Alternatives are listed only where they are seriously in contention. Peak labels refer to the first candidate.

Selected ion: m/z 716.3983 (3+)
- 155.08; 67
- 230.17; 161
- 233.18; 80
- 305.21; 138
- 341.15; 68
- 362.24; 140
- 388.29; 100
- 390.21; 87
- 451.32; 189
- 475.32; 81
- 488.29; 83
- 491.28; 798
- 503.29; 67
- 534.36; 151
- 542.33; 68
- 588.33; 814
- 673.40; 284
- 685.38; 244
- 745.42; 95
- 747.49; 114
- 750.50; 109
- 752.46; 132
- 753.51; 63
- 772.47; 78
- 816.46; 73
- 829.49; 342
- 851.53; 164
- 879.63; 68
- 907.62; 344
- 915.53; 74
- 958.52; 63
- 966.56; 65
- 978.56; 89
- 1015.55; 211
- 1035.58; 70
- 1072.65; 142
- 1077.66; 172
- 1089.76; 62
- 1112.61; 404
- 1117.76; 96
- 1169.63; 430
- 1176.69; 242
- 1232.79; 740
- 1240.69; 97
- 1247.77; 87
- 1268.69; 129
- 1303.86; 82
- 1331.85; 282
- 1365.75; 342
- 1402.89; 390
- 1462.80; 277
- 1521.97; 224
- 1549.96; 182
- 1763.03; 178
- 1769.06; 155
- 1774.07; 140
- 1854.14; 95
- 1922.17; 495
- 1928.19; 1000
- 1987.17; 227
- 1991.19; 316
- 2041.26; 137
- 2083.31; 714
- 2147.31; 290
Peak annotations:
  390.21 y4
  503.29 y5 +L
  673.40 y7 +GL
  772.47 y8 +V
  829.49 y9 +G
  958.52 y10 +E
  1015.55 y11 +G
  1112.61 y12 +P
  1169.63 y13 +G
  1268.69 y14 +V
  1365.75 y15 +P
  1462.80 y16 +P
  362.24 b1 +[TMTpro]-G
  491.28 b2 +E
  588.33 b3 +P
  685.38 b4 +P
  978.56 b7 +PPV
  1035.58 b8 +G
  341.15 internal-GPGE
  488.29 internal-PPPPV
  305.21 whole tag
Best hit: [TMTpro]-GEPPPPVGPGEGVGLLGTGR (secure, 99%)
Chemical formula: C89[13C]7H156N24[15N]2O29; Source protein: Mitogen-activated protein kinase kinase kinase 12 (Map3k12, Q63796); Residues: 696-715; Precursor neutral mass: 2146.173 Da

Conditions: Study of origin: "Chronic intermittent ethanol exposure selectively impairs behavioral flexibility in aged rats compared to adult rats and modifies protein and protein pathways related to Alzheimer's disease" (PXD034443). Organism: Rattus norvegicus. Conditions of this sample: material: hippocampus; time: young adult (8 weeks old at start); tmt mix: ethanol gavage and water gavage rats; fraction: 20. Protein digestion was performed with trypsin. Analysis was carried out on Q Exactive HF.